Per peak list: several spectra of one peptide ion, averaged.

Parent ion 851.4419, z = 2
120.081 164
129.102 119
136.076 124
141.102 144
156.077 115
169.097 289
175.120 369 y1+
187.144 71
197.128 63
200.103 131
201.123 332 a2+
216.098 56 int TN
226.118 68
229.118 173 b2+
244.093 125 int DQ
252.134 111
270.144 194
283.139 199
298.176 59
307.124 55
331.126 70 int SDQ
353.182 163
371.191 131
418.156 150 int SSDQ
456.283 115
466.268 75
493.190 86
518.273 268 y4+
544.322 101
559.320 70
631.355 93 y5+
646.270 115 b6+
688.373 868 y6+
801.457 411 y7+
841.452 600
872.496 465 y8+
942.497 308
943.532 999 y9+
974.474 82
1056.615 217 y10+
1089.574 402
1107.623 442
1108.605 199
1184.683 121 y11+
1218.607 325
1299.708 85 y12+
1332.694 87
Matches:
- DISSDQIAAIGITNQR, secure, 99%
Share of listed intensity explained: 49%
Bond coverage: 11 of 15
Protein: Glycerol kinase (glpK, P0A6F3)
Location: 69-84
Organism: Escherichia coli
Stretches of unproven order: D1-I2, T13-Q15

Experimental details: The sample is from Escherichia coli. Tandem mass spectra were obtained by HCD.